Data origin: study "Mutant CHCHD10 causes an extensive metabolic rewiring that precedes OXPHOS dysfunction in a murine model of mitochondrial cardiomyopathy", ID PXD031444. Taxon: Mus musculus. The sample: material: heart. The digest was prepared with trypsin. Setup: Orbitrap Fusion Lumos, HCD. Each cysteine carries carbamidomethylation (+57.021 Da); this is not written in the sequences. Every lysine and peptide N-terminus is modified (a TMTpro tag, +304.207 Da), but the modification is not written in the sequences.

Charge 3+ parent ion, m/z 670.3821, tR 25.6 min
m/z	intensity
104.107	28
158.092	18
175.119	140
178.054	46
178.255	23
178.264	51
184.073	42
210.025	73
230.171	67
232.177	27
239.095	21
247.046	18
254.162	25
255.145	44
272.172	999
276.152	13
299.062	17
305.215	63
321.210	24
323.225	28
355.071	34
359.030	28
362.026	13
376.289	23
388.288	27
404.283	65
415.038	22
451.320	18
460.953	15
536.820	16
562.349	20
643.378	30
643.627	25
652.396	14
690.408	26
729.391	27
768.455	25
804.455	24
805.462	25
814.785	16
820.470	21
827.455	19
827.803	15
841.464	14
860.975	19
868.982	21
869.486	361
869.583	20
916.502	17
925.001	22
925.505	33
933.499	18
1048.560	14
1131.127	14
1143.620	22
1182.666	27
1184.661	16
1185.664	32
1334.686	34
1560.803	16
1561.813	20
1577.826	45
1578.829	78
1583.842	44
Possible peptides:
#1 VSAQNEKGISDPR - almost certain
Chemical formula: C73[13C]14H147N21[15N]4O28
Calculated monoisotopic mass: 2008.1198 Da
Matched intensity: 58%
Source protein: Titin (Ttn, A2ASS6)
Location: 23910-23922
Organism: Mus musculus
Order not shown by the fragments: S2-A3, K7-I9, S10-D11
Fragment assignments: [(175.119, "y1 +R"), (272.172, "y2 +P"), (404.283, "b1 +V"), (562.349, "b3 +SA"), (690.408, "b4 +Q"), (804.455, "b5 +N"), (933.499, "b6 +E"), (768.455, "b9(2+) +KGI"), (869.486, "b11(2+) +SD"), (158.092, "y1-17"), (254.162, "y2-18"), (255.145, "y2-17"), (860.975, "b11-17(2+)"), (376.289, "a1"), (305.215, "tag ion")]